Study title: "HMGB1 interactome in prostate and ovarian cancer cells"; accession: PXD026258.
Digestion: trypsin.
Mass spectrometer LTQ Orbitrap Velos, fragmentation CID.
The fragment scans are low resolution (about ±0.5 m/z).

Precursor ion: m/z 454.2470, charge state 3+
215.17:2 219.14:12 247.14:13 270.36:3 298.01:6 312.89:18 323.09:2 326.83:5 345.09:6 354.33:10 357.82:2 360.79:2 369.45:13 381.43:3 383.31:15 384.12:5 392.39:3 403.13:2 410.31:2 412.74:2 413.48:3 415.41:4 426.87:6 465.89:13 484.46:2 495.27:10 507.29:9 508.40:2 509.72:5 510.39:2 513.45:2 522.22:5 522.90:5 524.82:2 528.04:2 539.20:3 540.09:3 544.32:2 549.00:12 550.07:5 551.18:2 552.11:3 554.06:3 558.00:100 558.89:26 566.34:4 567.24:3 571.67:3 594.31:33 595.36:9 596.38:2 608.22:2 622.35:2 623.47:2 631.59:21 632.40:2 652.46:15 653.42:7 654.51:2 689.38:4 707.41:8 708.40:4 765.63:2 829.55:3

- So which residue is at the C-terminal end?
  Valine, symbol V.

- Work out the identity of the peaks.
  215.17 -> a2, 247.14 -> y2, 510.39 -> y9(2+), 549.00 -> b10-18(2+), 558.00 -> b10(2+), 652.46 -> b6, 653.42 -> b6 iso1

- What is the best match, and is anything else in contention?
  - NKVRPGSLFDEV - strong, 90%

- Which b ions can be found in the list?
  b6 and b10.

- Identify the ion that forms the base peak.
  What appears at m/z 558.00 is b10(2+), namely the first 10 residues (NKVRPGSLFD), charge 2+.